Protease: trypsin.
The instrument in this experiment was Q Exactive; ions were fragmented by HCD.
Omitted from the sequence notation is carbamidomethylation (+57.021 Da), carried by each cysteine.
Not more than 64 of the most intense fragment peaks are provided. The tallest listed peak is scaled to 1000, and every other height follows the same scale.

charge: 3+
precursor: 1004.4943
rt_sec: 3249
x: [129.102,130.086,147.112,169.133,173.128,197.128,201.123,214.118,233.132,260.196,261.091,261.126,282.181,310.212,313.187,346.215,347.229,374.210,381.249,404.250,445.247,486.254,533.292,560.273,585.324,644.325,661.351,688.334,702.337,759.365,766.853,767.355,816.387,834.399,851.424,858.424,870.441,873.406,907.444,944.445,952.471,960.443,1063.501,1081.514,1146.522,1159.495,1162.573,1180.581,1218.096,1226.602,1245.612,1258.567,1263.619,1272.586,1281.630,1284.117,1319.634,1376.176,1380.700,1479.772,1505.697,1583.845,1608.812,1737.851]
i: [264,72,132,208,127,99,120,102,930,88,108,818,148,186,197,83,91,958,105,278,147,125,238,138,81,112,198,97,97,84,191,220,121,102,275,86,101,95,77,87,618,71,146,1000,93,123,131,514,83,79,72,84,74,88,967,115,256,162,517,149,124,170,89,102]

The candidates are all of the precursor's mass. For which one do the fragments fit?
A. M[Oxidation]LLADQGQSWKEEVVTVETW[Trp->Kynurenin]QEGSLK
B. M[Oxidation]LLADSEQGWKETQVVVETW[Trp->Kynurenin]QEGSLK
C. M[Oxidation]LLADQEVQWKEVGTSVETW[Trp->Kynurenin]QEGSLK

Option A, M[Oxidation]LLADQGQSWKEEVVTVETW[Trp->Kynurenin]QEGSLK.

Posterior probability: 0.90
Fragment assignments:
| m/z | ion |
|---|---|
| 129.102 | y1-H2O |
| 130.086 | y1-NH3 |
| 147.112 | y1 |
| 173.128 | int. VT-CO |
| 197.128 | b2-CH4SO |
| 201.123 | int. VT |
| 233.132 | a2 |
| 260.196 | y2 |
| 261.126 | b2 |
| 310.212 | b3-CH4SO |
| 346.215 | a3 |
| 347.229 | y3 |
| 374.210 | b3 |
| 381.249 | b4-CH4SO |
| 404.250 | y4 |
| 445.247 | b4 |
| 486.254 | int. KEEV |
| 533.292 | y5 |
| 560.273 | b5 |
| 644.325 | y6-NH3 |
| 661.351 | y6 |
| 688.334 | b6 |
| 702.337 | b12(2+) |
| 766.853 | b13(2+) |
| 767.355 | b13(2+) M+1 |
| 816.387 | b14(2+) |
| 834.399 | y7-NH3 |
| 851.424 | y7 |
| 873.406 | b8 |
| 907.444 | b16-H2O(2+) |
| 952.471 | y8 |
| 960.443 | b9 |
| 1063.501 | y9-H2O |
| 1081.514 | y9 |
| 1146.522 | b10 |
| 1162.573 | y20(2+) |
| 1180.581 | y10 |
| 1218.096 | y21-NH3(2+) |
| 1226.602 | y21(2+) |
| 1263.619 | y11-H2O |
| 1281.630 | y11 |
| 1284.117 | y22(2+) |
| 1319.634 | y23(2+) |
| 1376.176 | y24(2+) |
| 1380.700 | y12 |
| 1479.772 | y13 |
| 1608.812 | y14 |
| 1737.851 | y15 |